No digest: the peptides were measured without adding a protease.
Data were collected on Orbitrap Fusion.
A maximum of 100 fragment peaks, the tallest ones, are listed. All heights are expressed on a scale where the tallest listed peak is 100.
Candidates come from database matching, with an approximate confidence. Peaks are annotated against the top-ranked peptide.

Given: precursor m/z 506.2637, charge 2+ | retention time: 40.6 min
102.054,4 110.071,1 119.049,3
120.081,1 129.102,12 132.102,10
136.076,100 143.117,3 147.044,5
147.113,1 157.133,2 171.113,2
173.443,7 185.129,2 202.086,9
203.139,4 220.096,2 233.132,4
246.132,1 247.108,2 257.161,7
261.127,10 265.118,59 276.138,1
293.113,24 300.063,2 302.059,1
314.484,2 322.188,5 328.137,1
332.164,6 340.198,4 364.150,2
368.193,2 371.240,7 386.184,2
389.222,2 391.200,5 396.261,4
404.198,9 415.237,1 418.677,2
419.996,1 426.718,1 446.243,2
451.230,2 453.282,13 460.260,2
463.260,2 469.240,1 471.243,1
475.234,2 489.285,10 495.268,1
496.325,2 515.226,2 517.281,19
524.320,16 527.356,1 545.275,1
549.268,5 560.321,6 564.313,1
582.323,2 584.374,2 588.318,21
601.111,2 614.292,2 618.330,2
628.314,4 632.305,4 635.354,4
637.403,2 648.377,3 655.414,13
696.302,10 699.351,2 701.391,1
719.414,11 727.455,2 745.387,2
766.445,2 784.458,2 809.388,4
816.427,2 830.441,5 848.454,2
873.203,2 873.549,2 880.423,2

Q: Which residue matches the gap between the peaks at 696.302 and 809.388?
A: Here the gap is 113.086, a match for leucine or isoleucine (L/I) with its residue mass of 113.084.

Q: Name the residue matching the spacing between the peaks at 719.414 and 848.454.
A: For a gap of 129.040, the match is glutamate (E), with residue mass 129.043.

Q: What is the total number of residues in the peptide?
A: A total of 9 residues.

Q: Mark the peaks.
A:
132.102,y1 +I
203.139,y2 +A
463.260,y4 +M[+15.9949]L
648.377,y6 +GK
719.414,y7 +A
848.454,y8 +E
293.113,b2 +YE
364.150,b3 +A
549.268,b5 +GK
696.302,b6 +M[+15.9949]
809.388,b7 +L
880.423,b8 +A
185.129,y2-H2O
527.356,y5-CH4SO
584.374,y6-CH4SO
655.414,y7-CH4SO
784.458,y8-CH4SO
830.441,y8-H2O
632.305,b6-CH4SO
745.387,b7-CH4SO
816.427,b8-CH4SO
265.118,a2
233.132,internal M[+15.9949]L-CO
257.161,internal AGK
261.127,internal M[+15.9949]L
276.138,internal KM[+15.9949]
332.164,internal M[+15.9949]LA
389.222,internal KM[+15.9949]L
404.198,internal AGKM[+15.9949]
446.243,internal GKM[+15.9949]L
460.260,internal KM[+15.9949]LA
102.054,Imm-E
136.076,Imm-Y

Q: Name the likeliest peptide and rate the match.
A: YEAGKM[+15.9949]LAI
P(correct): 0.99

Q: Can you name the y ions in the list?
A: y1, y2, y4, y6, y7 and y8.